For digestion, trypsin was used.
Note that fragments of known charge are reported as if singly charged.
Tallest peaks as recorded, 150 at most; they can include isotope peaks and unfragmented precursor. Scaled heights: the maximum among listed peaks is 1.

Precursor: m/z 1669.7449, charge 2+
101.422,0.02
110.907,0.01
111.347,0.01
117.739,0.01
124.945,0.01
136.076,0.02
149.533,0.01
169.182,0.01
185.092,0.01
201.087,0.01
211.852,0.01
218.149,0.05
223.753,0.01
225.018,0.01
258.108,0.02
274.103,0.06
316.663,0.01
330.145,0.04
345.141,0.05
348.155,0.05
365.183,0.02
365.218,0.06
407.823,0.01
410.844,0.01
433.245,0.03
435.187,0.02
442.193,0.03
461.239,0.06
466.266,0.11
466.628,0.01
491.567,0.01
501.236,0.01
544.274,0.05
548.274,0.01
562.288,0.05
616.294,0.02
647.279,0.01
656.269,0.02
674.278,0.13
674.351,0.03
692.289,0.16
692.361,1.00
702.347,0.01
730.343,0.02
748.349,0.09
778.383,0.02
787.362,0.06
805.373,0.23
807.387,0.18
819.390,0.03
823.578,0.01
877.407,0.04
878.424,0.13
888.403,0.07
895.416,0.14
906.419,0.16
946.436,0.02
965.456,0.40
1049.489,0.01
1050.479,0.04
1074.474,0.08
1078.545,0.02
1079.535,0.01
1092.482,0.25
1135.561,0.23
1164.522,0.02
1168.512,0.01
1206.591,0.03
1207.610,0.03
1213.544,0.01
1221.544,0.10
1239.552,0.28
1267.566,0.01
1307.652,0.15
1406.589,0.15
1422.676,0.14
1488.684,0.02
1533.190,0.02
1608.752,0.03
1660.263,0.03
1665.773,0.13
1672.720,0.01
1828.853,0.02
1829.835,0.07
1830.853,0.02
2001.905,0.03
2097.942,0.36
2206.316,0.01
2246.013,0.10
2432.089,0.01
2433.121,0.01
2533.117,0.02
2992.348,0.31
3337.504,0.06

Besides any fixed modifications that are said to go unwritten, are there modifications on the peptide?
No modification to report.

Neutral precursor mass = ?
Neutral mass: 3337.475 Da; formula: (m/z − 1.00728) × 2.

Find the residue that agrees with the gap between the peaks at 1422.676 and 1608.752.
With a residue mass of 186.079, tryptophan (W) matches the gap of 186.076.

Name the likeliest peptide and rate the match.
  SGDSPSYLTGEFPGDYGWDTAGLSADPETFAK, fairly high, 90%

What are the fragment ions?
y6 (692.361), y9 (965.456), y20 (2097.942), y28 (2992.348), y11 (1135.561), y7 (807.387), y13 (1307.652), y14 (1422.676), y16 (1665.773), y8 (878.424), y4 (466.266), internal-PSYL (461.239), y3 (365.218), internal-SAD (274.103), internal-DTAG (345.141), internal-PSY (348.155), internal-PSYLT (562.288), y2 (218.149), internal-PSY-H2O (330.145), y12 (1206.591), y15 (1608.752), y6-H2O (674.351), imm(Y) (136.076), y10 (1078.545), internal-SPSY (435.187), internal-SP (185.092)